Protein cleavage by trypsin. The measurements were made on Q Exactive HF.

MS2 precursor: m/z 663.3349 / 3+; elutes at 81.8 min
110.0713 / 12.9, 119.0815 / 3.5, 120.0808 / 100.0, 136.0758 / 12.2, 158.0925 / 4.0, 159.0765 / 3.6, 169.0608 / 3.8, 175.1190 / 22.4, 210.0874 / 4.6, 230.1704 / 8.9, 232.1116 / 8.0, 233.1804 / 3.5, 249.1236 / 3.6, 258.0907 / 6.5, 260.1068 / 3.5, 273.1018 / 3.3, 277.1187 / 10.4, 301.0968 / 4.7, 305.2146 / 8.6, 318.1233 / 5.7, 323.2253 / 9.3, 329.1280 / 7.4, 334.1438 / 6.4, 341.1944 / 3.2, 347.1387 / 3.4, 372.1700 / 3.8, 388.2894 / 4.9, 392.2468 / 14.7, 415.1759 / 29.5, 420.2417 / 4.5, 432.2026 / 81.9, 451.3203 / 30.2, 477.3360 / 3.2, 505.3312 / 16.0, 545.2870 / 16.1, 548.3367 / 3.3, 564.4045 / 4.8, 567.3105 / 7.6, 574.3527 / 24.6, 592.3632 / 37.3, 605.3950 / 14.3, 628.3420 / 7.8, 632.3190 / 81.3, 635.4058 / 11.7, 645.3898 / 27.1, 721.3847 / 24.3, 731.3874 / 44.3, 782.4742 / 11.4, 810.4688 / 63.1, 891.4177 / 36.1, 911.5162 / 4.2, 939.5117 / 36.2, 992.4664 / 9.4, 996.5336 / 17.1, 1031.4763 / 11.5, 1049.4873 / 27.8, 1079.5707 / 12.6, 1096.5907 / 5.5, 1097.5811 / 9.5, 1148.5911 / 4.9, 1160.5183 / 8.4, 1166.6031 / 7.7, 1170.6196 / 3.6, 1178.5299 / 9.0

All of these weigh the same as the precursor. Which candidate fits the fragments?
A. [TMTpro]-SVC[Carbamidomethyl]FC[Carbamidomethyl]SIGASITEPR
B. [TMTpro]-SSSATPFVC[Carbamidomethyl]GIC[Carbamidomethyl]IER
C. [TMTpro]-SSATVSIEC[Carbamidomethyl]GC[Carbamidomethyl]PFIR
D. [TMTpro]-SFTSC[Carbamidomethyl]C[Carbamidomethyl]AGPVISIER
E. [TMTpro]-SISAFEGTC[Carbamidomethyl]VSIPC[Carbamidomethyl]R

E: [TMTpro]-SISAFEGTC[Carbamidomethyl]VSIPC[Carbamidomethyl]R. The counts of b and y ions that match are 2 for A, 2 for B, 3 for C, 2 for D and 16 for E.

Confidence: 0.99
Annotation: [(175.1190, "y1 +R"), (432.2026, "y3 +PC[Carbamidomethyl]"), (545.2870, "y4 +I"), (632.3190, "y5 +S"), (731.3874, "y6 +V"), (891.4177, "y7 +C[Carbamidomethyl]"), (992.4664, "y8 +T"), (1049.4873, "y9 +G"), (1178.5299, "y10 +E"), (392.2468, "b1 +[TMTpro]-S"), (505.3312, "b2 +I"), (592.3632, "b3 +S"), (810.4688, "b5 +AF"), (939.5117, "b6 +E"), (996.5336, "b7 +G"), (1097.5811, "b8 +T"), (158.0925, "y1-NH3"), (318.1233, "y2-NH3"), (415.1759, "y3-NH3"), (1031.4763, "y9-H2O"), (1160.5183, "y10-H2O"), (574.3527, "b3-H2O"), (645.3898, "b4-H2O"), (1079.5707, "b8-H2O"), (477.3360, "a2"), (782.4742, "a5"), (911.5162, "a6"), (159.0765, "internal SA"), (232.1116, "internal C[Carbamidomethyl]V-CO"), (249.1236, "internal FE-CO"), (258.0907, "internal PC[Carbamidomethyl]"), (260.1068, "internal C[Carbamidomethyl]V"), (277.1187, "internal FE"), (329.1280, "internal C[Carbamidomethyl]VS-H2O"), (347.1387, "internal C[Carbamidomethyl]VS"), (120.0808, "immonium F"), (305.2146, "whole tag")]